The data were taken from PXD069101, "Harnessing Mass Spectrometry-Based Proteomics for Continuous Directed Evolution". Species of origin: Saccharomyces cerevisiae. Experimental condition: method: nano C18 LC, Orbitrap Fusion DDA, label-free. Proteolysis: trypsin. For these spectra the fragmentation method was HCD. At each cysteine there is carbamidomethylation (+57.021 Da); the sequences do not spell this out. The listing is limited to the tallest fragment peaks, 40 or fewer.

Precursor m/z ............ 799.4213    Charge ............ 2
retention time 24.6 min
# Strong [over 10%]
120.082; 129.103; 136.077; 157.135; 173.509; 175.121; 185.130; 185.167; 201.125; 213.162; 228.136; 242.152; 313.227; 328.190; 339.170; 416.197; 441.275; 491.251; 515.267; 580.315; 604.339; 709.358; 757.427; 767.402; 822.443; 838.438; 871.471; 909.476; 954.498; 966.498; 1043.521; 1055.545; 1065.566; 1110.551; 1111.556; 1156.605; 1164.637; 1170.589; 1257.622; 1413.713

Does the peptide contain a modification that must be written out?
Negative.

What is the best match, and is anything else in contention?
GAFGTVVQAYLTQDK - 0.99

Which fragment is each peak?
| m/z | ion |
|---|---|
| 120.082 | immonium F |
| 129.103 | y1-H2O |
| 136.077 | immonium Y |
| 416.197 | b5-H2O |
| 491.251 | y4 |
| 515.267 | b6-H2O |
| 604.339 | y5 |
| 767.402 | y6 |
| 838.438 | y7 |
| 966.498 | y8 |
| 1065.566 | y9 |
| 1164.637 | y10 |

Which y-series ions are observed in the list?
y4, y5, y6, y7, y8, y9 and y10.

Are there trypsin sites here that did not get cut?
No site was missed.